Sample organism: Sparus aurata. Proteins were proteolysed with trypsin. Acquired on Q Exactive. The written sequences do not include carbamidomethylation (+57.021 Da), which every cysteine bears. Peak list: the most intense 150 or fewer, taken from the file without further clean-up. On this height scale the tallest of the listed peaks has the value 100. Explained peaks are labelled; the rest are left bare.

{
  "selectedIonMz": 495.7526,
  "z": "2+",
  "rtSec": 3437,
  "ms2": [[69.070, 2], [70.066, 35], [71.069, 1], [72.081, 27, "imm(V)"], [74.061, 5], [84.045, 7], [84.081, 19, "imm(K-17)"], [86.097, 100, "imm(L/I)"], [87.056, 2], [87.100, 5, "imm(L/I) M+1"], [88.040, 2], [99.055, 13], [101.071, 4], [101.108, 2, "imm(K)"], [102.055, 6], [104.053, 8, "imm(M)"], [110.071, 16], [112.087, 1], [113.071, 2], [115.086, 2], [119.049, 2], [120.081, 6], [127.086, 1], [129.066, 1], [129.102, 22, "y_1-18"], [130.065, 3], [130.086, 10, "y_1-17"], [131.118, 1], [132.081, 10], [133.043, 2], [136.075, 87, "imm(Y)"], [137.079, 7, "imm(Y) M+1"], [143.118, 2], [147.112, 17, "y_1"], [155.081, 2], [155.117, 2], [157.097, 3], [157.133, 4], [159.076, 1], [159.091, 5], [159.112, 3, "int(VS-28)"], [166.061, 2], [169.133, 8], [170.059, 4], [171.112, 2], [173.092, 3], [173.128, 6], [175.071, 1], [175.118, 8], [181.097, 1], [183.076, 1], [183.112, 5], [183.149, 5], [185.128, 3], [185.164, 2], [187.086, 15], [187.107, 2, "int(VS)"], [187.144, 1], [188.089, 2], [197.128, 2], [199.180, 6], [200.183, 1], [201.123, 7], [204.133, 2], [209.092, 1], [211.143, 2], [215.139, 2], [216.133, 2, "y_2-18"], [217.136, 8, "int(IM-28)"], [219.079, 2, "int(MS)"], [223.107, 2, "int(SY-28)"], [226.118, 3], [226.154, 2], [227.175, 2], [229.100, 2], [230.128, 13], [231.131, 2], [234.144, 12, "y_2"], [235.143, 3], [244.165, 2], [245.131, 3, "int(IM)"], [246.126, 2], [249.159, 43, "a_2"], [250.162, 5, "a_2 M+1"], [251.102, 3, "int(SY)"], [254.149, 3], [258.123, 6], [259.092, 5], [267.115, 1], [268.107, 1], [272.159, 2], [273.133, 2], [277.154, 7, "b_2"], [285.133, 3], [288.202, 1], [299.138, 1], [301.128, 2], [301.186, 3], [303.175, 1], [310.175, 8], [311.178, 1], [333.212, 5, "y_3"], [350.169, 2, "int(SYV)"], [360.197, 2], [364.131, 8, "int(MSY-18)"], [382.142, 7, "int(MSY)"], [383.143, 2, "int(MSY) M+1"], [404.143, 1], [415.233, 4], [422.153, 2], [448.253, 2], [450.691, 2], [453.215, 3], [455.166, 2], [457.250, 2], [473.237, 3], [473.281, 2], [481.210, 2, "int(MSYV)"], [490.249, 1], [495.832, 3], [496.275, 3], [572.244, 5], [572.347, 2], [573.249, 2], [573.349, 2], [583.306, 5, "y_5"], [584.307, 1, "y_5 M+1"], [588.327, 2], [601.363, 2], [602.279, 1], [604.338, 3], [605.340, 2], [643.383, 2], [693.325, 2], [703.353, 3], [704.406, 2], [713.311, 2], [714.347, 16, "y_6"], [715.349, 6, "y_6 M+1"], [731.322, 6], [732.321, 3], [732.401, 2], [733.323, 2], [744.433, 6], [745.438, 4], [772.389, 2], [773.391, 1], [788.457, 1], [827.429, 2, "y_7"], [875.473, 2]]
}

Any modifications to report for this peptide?
No, nothing to report.

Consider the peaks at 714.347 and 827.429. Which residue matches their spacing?
Subtraction gives 113.082, which matches the residue mass of leucine or isoleucine (L/I) (113.084).

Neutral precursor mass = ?
From (m/z − 1.00728) × 2 we get 989.491 Da.

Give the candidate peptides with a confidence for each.
YIMSYVSK (firm, 99%)

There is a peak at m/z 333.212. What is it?
m/z 333.212, ion y_3, the last 3 residues (VSK), charge 1+.

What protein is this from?
Osteoclast-stimulating factor 1 (myo1eb, A0A671UE07), residues 122 to 129.

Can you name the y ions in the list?
y1, y2, y3, y5, y6 and y7.